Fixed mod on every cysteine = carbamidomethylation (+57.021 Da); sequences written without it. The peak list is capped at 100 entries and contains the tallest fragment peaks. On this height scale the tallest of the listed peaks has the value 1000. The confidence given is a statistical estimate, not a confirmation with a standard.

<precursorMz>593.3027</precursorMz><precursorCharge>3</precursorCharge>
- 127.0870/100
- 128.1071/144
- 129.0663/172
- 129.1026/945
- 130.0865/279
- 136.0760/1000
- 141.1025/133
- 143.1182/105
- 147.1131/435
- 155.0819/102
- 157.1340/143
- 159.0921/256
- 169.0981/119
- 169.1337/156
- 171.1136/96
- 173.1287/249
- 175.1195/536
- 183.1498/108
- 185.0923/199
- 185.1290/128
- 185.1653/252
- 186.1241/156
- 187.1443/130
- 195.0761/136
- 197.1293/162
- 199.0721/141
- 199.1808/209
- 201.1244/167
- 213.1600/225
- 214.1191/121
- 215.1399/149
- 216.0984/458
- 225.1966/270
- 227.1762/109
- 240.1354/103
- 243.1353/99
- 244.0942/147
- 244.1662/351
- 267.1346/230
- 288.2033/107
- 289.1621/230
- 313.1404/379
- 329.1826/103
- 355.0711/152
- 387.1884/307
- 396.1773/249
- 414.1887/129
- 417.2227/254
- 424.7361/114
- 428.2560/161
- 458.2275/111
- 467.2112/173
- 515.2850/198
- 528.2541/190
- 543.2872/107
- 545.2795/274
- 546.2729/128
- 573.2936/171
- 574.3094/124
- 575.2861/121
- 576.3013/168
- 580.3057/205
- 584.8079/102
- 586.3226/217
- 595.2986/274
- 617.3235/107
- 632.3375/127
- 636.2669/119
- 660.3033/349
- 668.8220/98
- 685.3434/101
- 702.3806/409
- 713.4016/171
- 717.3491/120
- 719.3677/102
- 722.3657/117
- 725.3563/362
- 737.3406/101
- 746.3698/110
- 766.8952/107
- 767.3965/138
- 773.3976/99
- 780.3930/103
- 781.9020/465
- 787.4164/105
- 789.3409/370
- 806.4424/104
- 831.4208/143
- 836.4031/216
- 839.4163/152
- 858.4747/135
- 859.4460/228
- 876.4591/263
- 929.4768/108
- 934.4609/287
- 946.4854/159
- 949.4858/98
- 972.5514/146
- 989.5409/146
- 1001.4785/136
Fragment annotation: 136.0760 [immonium Y], 175.1195 [y1], 199.0721 [b2-NH3], 216.0984 [b2], 289.1621 [y3], 329.1826 [b3], 417.2227 [y4], 528.2541 [y5-NH3], 545.2795 [y5], 660.3033 [y6], 668.8220 [y11(2+)], 713.4016 [b6], 725.3563 [y12(2+)], 773.3976 [y13-NH3(2+)], 781.9020 [y13(2+)], 789.3409 [y7], 876.4591 [b7], 989.5409 [b8]
Possible identities:
1) TNIIRDYLEDQQGGR | 0.99
Modifications: none
Molecular formula: C74H120N24O27
Theoretical neutral mass: 1776.8755 Da
Protein: Squalene synthase (FDFT1, P37268)

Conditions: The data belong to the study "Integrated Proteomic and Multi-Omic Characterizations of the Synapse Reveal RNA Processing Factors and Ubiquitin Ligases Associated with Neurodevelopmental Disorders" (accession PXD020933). The study covers Homo sapiens and Mus musculus. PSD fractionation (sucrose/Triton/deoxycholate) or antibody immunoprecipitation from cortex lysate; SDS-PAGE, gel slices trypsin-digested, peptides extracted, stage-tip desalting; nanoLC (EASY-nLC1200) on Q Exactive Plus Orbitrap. Experimental condition: strain: hiPSC-derived induced neurons; material: induced neurons; time: 3 weeks; extract: postsynaptic density fraction. Digest: trypsin. Acquired with HCD fragmentation.